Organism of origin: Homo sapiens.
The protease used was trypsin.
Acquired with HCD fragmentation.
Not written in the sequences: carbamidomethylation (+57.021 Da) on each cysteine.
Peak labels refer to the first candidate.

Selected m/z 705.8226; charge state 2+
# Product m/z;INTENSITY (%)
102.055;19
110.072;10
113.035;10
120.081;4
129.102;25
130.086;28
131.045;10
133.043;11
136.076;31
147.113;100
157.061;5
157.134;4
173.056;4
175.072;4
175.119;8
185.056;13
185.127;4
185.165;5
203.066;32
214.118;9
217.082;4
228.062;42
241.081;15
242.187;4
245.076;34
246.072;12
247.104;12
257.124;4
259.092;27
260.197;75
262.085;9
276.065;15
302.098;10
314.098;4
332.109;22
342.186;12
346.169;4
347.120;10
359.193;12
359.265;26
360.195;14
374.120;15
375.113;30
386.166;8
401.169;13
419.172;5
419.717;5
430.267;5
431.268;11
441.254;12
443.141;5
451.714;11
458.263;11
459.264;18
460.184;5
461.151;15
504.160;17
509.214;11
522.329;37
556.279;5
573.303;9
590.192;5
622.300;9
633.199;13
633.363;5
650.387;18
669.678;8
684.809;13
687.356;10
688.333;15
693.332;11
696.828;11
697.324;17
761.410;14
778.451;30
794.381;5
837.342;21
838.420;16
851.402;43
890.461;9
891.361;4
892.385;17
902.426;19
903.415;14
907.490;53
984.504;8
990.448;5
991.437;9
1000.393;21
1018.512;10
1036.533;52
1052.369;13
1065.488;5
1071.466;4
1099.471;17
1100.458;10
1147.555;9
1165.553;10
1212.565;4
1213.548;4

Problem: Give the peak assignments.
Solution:
147.113: y1 +K
260.197: y2 +I
359.265: y3 +V
522.329: y4 +Y
650.387: y5 +Q
778.451: y6 +Q
907.490: y7 +E
1036.533: y8 +E
131.045: b1 +[Carbamyl]-S
246.072: b2 +D
375.113: b3 +E
504.160: b4 +E
633.199: b5 +E
1052.369: b8 +QQY
129.102: y1-H2O
130.086: y1-NH3
242.187: y2-H2O
633.363: y5-NH3
761.410: y6-NH3
890.461: y7-NH3
1018.512: y8-H2O
1147.555: y9-H2O
228.062: b2-H2O
347.120: a3
217.082: internal-DE-CO
241.081: internal-EE-H2O
245.076: internal-DE
257.124: internal-QQ
259.092: internal-EE
374.120: internal-DEE
386.166: internal-EQQ
102.055: imm(E)
136.076: imm(Y)

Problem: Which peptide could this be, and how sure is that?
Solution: [Carbamyl]-SDEEEQQYVIK
Confidence: high

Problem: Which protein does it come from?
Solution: E3 SUMO-protein ligase ZNF451 (ZNF451, Q9Y4E5), residues 780 to 790.

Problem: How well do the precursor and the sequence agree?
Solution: Theory gives m/z 705.8228; the error is then -0.3 ppm.